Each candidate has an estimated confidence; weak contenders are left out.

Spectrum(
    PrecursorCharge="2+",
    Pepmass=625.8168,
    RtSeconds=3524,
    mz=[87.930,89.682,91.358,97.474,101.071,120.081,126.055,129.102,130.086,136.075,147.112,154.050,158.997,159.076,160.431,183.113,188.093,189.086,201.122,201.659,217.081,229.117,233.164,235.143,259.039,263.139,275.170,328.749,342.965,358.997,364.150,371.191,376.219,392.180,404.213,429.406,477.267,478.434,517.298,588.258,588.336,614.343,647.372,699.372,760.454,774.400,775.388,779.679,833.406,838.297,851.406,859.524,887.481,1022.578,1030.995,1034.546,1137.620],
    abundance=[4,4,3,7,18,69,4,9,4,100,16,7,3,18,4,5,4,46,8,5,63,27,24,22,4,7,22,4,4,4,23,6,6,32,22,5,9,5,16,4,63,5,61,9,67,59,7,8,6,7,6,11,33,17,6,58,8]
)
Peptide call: SEFLE[+57.0215]ALEGAK
Chance of being right: 90%
Molecular formula: C55H87N13O20; Monoisotopic mass: 1249.6190 Da; Mass error: +0.0 ppm; Share of listed intensity explained: 48%; Bonds covered: 8 of 10; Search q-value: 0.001; Neutral mass: 1249.619 Da
Peak assignments:
F immonium 120.081
y1-H2O 129.102
y1-NH3 130.086
y1 147.112
a2 189.086
y2-NH3 201.122
b2 217.081
y3 275.170
b3 364.150
internal LE[+57.0215]A 371.191
y4 404.213
y5 517.298
y6 588.336
y7 774.400
y8 887.481
y9 1034.546

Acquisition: The sample comes from Paramecium tetraurelia. The study asks how the Paramecium PiggyMac (Pgm) domesticated transposase and its PgmL partners are targeted during programmed DNA elimination. Proximity labelling proteomes of Pgm and PgmL4a revealed condensin I subunits, and immunoprecipitations of a developmental condensin tested its physical links to the cleavage machinery. Digestion: trypsin. Spectra were acquired on timsTOF Pro 2.